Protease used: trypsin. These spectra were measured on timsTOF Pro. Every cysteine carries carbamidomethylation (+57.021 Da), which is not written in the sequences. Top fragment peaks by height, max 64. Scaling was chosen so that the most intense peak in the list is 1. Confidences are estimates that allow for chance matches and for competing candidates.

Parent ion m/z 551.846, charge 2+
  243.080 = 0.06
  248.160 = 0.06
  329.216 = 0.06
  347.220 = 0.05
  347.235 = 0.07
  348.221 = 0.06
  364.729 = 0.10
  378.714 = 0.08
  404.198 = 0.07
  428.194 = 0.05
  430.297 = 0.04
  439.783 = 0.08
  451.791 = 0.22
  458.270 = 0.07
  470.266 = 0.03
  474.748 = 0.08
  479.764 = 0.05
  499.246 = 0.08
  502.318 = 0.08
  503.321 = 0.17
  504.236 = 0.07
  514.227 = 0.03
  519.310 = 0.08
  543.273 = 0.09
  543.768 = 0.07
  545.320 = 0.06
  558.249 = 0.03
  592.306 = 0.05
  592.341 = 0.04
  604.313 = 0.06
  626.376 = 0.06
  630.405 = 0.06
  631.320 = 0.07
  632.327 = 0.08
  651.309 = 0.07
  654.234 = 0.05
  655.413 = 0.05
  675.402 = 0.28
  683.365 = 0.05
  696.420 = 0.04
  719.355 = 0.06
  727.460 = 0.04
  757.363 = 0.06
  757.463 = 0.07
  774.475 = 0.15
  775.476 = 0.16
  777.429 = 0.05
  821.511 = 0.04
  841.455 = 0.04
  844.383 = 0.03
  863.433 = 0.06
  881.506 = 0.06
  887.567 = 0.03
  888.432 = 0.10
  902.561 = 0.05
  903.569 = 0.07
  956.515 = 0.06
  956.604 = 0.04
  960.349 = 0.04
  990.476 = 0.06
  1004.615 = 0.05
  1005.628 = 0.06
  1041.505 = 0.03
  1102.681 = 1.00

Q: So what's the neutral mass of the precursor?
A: 1101.677 Da, i.e. (m/z − 1.00728) × 2.

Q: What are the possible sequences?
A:
* VTKVNTIVTK - 0.99

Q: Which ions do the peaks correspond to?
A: 248.160 y2; 329.216 b3; 347.235 y3; 451.791 y8^2; 502.318 y9^2; 675.402 y6; 774.475 y7; 902.561 y8; 1102.681 p

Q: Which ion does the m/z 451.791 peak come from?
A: The peak at m/z 451.791 is the ion y8^2, which here means the last 8 residues (KVNTIVTK), charge 2+.

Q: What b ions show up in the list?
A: b3.

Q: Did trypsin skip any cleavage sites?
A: After K3; 1 in total.

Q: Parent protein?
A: Large ribosomal subunit protein uL23 (rplW, B8H4D6), residues 54 to 63.